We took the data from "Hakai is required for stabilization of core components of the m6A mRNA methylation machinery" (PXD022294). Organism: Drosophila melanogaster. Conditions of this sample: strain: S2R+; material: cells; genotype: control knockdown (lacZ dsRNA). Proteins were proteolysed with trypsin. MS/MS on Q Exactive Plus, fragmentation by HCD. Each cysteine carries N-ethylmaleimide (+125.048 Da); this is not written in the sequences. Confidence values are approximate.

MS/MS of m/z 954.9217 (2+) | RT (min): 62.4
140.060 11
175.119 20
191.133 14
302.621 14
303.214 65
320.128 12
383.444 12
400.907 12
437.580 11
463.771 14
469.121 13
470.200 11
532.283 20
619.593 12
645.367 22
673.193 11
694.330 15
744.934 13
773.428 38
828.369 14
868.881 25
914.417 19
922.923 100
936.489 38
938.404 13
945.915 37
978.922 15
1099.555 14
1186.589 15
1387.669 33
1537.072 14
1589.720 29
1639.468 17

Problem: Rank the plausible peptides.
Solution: {"TAM(ox)SDNSSYYQINDKR": "99%"}

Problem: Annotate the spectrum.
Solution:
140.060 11 unknown
175.119 20 y1
191.133 14 unknown
302.621 14 unknown
303.214 65 y2
320.128 12 b3
383.444 12 unknown
400.907 12 unknown
437.580 11 unknown
463.771 14 unknown
469.121 13 unknown
470.200 11 unknown
532.283 20 y4
619.593 12 unknown
645.367 22 y5
673.193 11 unknown
694.330 15 y11 2+
744.934 13 unknown
773.428 38 y6
828.369 14 unknown
868.881 25 y14 2+
914.417 19 unknown
922.923 100 parent-CH4SO 2+
936.489 38 y7
938.404 13 unknown
945.915 37 parent-H2O 2+
978.922 15 unknown
1099.555 14 y8
1186.589 15 y9
1387.669 33 y11
1537.072 14 unknown
1589.720 29 y13
1639.468 17 unknown

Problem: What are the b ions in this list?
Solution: b3.